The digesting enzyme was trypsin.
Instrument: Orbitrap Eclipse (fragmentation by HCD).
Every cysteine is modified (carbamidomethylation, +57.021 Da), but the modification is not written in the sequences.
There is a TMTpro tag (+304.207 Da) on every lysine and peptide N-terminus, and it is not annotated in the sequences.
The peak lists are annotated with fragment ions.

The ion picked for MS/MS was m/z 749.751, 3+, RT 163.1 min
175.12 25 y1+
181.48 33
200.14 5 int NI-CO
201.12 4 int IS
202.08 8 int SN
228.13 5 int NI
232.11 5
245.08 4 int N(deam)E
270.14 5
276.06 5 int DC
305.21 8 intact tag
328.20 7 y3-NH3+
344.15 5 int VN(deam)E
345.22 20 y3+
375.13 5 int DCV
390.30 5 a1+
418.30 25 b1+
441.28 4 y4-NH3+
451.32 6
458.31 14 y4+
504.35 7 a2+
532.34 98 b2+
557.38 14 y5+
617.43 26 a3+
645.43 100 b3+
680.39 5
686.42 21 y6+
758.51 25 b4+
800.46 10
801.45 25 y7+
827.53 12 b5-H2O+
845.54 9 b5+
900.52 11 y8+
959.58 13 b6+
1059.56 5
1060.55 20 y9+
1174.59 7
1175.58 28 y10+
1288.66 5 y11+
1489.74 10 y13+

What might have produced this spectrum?
LNIISNLDCVN(deam)EVIGIR (prob. 98%)

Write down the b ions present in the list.
b1, b2, b3, b4, b5 and b6.

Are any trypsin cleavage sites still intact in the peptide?
None were missed.

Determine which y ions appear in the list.
y1, y3, y4, y5, y6, y7, y8, y9, y10, y11 and y13.

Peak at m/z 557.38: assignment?
m/z 557.38 corresponds to y5+, i.e. the last 5 residues (VIGIR), charge 1+.